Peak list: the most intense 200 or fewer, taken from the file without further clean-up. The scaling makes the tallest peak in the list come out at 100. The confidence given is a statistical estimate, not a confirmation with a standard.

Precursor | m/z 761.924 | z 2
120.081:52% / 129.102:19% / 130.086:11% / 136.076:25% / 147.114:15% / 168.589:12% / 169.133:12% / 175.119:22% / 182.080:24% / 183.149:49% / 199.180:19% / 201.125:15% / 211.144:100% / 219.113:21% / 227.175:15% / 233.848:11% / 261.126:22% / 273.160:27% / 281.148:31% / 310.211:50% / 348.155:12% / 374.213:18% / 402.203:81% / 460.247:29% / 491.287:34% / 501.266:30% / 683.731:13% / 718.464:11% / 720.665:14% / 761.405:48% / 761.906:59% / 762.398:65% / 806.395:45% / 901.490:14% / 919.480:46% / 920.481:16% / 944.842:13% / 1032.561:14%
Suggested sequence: M(ox)LLMMGLLLPLVY (confidence 95%)
Modified residues: oxidation on M1
Theoretical neutral mass: 1521.8373 Da
Matched intensity: 29%
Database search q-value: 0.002
Taxon: Bos taurus
Specificity: one end was not made by the enzyme
Fragment annotation:
182.08 y1
281.15 y2
491.29 y4
261.13 b2
374.21 b3
806.40 b7
919.48 b8
1032.56 b9
310.21 b3-CH4SO
136.08 Y immonium
920.48 b8 isotope

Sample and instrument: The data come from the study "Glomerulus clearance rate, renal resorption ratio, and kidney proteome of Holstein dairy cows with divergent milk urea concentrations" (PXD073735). In terms of species, the sample is from Bos taurus. Sample details: strain: German Holstein; material: kidney cortex and medulla; medium: total mixed ration, 15% crude protein. enzyme=trypsin. The experiment used Q Exactive HF as its mass spectrometer.